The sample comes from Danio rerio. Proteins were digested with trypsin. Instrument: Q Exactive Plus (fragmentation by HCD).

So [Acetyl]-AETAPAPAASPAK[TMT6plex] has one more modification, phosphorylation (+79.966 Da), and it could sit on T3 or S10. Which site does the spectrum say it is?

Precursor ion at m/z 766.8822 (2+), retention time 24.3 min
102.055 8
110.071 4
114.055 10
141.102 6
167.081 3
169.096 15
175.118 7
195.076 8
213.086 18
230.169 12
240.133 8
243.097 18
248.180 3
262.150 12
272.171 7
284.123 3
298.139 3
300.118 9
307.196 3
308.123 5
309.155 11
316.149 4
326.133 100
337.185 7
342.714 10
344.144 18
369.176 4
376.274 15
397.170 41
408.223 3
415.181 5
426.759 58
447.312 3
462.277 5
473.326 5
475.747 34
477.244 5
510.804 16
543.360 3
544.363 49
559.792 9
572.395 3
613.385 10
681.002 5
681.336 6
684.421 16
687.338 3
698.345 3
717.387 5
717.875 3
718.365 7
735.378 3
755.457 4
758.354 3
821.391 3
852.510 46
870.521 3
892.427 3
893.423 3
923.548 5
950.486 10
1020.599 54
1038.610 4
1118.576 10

The modification is placed on S10, which gives [Acetyl]-AETAPAPAAS[Phospho]PAK[TMT6plex]. Ion evidence (b3 at 344.144, y7^2 at 475.747 and y9 at 1118.576) fits S10, not T3.

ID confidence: very high, 99%
Peak identities: immonium E = 102.055; b1 = 114.055; internal-AP-28 = 141.102; internal-AP = 169.096; intact tag = 230.169; internal-APA = 240.133; b2 = 243.097; a3 = 316.149; b3-18 = 326.133; internal-APAP = 337.185; b3 = 344.144; y1 = 376.274; b4-18 = 397.170; internal-PAPAA = 408.223; b4 = 415.181; y7-98^2 = 426.759; y2 = 447.312; y8-98^2 = 462.277; y7^2 = 475.747; y9-98^2 = 510.804; y3 = 544.363; y9^2 = 559.792; y4-98 = 613.385; y5-98 = 684.421; y6-98 = 755.457; y7-98 = 852.510; y8-98 = 923.548; y7 = 950.486; y9-98 = 1020.599; y9 = 1118.576